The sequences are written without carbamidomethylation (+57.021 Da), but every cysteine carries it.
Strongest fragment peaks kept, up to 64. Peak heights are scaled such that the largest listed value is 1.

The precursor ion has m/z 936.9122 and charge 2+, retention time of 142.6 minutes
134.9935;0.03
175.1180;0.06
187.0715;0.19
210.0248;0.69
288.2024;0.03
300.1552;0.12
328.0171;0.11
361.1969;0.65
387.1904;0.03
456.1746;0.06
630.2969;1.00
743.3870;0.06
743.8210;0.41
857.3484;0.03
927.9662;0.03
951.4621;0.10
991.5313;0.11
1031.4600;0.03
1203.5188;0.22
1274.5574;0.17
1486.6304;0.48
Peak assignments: [(175.1180, "y1"), (361.1969, "y2"), (630.2969, "y5"), (743.3870, "y6"), (1031.4600, "y8"), (1203.5188, "y10"), (1274.5574, "y11"), (1486.6304, "y13"), (743.8210, "y13^2"), (187.0715, "b2"), (300.1552, "b3"), (387.1904, "b4"), (456.1746, "int PDAGD")]
Likeliest peptide: GELSPDAGDCQLPGDWR - 0.99
PTMs: only the fixed ones | Molecular formula: C78H117N23O29S | Theoretical neutral mass: 1871.8108 Da | Explained intensity: 76% | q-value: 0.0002 | From protein: Probable ATP-binding protein YheS (yheS, Q88RD6) | Measured neutral mass: 1871.810 Da

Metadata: Sample origin: Pseudomonas putida KT2440. Experimental condition: strain: PaW85 (KT2440 isogenic); material: whole cells; genotype: rluA deletion; medium: M9 glucose + casamino acids; time: mid-log phase. Digestion enzyme: trypsin. Spectrometer: LTQ Orbitrap XL.